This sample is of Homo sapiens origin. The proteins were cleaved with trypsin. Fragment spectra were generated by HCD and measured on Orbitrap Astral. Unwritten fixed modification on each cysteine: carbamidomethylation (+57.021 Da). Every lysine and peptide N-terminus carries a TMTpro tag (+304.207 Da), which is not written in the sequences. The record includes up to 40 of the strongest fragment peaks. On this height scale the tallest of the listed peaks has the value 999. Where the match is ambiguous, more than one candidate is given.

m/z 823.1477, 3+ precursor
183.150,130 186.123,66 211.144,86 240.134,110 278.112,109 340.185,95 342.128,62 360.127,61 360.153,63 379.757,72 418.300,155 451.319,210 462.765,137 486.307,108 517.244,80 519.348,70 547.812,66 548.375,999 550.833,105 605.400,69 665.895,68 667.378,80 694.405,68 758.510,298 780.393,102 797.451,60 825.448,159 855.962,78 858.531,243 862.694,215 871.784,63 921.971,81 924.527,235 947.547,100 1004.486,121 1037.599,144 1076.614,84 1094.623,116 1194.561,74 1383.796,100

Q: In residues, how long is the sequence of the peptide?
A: 17 residues.

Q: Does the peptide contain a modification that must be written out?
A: No modifications to list.

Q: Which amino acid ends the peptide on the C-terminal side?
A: The residue is lysine (K).

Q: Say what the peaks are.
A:
y1 451.319
y2 548.375
y4 758.510
y4(2+) 379.757
y6(2+) 486.307
b1 418.300
b3 694.405
b4 825.448
b5 924.527
b6 1037.599
b7 1094.623
b7-18 1076.614
a4 797.451
internal PL-28 183.150
internal PL 211.144
internal PAA 240.134
internal YN 278.112

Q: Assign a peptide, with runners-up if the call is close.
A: LFEMVLGPAAYNVPLPK
Probability correct: 99%

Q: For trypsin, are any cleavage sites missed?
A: No.

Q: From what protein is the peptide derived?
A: MICOS complex subunit MIC60 (IMMT, Q16891), residues 85 to 101.

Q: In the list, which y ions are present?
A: y1, y2, y4 and y6.